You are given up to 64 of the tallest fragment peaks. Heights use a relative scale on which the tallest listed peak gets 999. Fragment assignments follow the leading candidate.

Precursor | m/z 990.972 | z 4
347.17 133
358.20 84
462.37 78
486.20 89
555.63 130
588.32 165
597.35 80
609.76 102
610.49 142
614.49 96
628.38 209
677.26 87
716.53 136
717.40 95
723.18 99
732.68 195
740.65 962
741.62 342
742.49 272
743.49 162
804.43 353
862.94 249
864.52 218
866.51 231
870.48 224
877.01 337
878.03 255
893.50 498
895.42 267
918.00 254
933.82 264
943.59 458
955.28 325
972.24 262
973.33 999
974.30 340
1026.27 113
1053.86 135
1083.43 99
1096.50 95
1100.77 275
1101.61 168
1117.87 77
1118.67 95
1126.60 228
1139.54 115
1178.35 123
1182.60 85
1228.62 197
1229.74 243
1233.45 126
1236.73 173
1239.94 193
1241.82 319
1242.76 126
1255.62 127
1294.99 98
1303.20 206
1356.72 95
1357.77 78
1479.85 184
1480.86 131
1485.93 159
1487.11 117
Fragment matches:
b3	347.17
y3	358.20
y4	486.20
b5	588.32
y5-NH3	597.35
y5	614.49
b6	716.53
y12++	740.65
y13++	804.43
y7	870.48
y17++	1053.86
b9	1100.77
b9 isotope	1101.61
y18++	1117.87
y9	1126.60
b10	1228.62
y10-H2O	1236.73
b20++	1241.82
y21++	1303.20
b11	1356.72
b11 isotope	1357.77
y12	1479.85
y12 isotope	1480.86
b12	1485.93
b12 isotope	1487.11
Assignment: FQALQQQQQQQQ[Deamidated]NQQQQNQQPQQQQQQQQNPK [15%] / FQALQQ[Deamidated]QQQQQQNQQQQNQQPQQQQQQQQNPK [15%] / FQALQQQQQQQQN[Deamidated]QQQQNQQPQQQQQQQQNPK [10%] / FQALQQQQ[Deamidated]QQQQNQQQQNQQPQQQQQQQQNPK [10%]
Localization is not certain.
Measured neutral mass: 3959.859 Da

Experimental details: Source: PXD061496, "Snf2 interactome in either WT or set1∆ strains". Organism(s): Saccharomyces cerevisiae. Sample conditions: material: Snf2-GFP affinity purification; extract: GFP nanobody pull-down, in-gel trypsin digest. Enzymatic digestion was performed using trypsin. Recorded on Orbitrap Fusion. Fragment masses are of low resolution, good to about 0.5 m/z.